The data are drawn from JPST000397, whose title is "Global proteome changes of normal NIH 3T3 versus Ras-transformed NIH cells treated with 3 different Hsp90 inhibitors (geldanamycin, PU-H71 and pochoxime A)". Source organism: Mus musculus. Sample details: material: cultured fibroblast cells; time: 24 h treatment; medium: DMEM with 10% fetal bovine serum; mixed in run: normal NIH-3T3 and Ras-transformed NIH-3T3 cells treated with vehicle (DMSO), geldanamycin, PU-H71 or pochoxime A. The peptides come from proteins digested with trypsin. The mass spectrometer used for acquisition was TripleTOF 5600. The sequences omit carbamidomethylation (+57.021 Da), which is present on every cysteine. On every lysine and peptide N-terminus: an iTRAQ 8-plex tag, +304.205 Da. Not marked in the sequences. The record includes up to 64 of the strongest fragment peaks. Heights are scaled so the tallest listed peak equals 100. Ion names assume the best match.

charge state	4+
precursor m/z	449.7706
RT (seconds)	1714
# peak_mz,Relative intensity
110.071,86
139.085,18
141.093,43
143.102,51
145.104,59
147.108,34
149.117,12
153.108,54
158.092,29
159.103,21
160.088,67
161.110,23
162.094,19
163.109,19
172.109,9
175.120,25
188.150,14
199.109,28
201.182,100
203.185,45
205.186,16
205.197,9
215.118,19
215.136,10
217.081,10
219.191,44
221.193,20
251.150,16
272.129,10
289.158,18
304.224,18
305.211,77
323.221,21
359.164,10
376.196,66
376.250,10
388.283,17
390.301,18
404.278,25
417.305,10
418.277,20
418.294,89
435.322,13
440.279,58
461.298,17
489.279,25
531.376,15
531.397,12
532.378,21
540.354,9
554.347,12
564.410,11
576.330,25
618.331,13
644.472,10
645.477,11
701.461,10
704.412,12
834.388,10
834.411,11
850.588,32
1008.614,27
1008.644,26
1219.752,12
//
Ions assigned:
y1+ 175.12
y3+ 289.16
y4+ 376.20
y5+ 489.28
y6+ 618.33
b1+ 418.29
b2+ 850.59
y1-NH3+ 158.09
y2-NH3+ 215.12
y4-NH3+ 359.16
a1+ 390.30
whole tag 305.21
Putative IDs: {"LKLSQELSGGR": 0.90}
Formula: C64[13C]14H138N22[15N]2O23; Monoisotopic mass: 1795.0777 Da; Mass error: -13.6 ppm; Protein match: Actin-related protein 3B (Actr3b, Q641P0); Stretches of unproven order: L3-Q5